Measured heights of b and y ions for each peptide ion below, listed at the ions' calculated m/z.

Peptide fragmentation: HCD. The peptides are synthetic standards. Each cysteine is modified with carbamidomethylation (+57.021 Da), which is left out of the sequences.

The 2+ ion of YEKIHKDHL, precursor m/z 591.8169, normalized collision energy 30
269.1608   37% (y2) | 293.1132   32% (b2) | 384.1878   21% (y3) | 421.2082   26% (b3) | 445.7640   94% (y7++) | 510.2853   32% (y8++) |
512.2827   47% (y4) | 526.2696   79% (b8++) | 534.2922   44% (b4) | 649.3416   100% (y5) | 671.3511   16% (b5) | 762.4257   60% (y6) |
799.4461   14% (b6) | 890.5207   57% (y7) | 914.4730   22% (b7) | 1019.5632   11% (y8)

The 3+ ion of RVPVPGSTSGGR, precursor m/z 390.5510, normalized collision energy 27
175.1190   3% (y1) | 177.1184   12% (b3++) | 232.1404   1% (y2) | 239.1244   2% (y5++) | 256.1768   40% (b2) | 275.1790   2% (b5++) |
289.1619   11% (y3) | 303.6897   1% (b6++) | 353.2296   3% (b3) | 359.6776   35% (y8++) | 376.1939   26% (y4) | 452.2980   100% (b4) |
477.2416   15% (y5) | 564.2736   17% (y6) | 606.3722   13% (b6) | 621.2951   39% (y7) | 693.4042   5% (b7) | 718.3478   20% (y8)

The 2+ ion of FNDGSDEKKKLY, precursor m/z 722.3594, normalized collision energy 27
182.0812   5% (y1) | 262.1186   21% (b2) | 295.1652   20% (y2) | 377.1456   17% (b3) | 423.2602   15% (y3) | 534.2902   34% (y9++) |
551.3552   7% (y4) | 575.2804   31% (b10++) | 591.8037   25% (y10++) | 631.8224   100% (b11++) | 636.2260   8% (b6) | 648.8251   26% (y11++) |
679.4501   8% (y5) | 808.4927   12% (y6) | 893.3635   4% (b8) | 923.5197   6% (y7) | 1010.5517   7% (y8) | 1021.4585   17% (b9) |
1067.5731   19% (y9) | 1149.5535   18% (b10) | 1182.6001   19% (y10)

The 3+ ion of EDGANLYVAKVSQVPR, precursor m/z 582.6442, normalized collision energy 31
175.1190   6% (y1) | 186.1237   1% (y3++) | 245.0768   7% (b2) | 272.1717   17% (y2) | 302.0983   5% (b3) | 371.2401   10% (y3) |
407.2507   22% (y7++) | 442.7693   34% (y8++) | 492.3035   42% (y9++) | 499.2987   14% (y4) | 573.8351   100% (y10++) | 586.3307   58% (y5) |
630.3771   45% (y11++) | 685.3992   54% (y6) | 687.3986   48% (y12++) | 722.9172   12% (y13++) | 751.4279   39% (y14++) | 808.9414   14% (y15++) |
813.4941   24% (y7) | 884.5312   40% (y8) | 983.5997   19% (y9) | 1146.6630   10% (y10)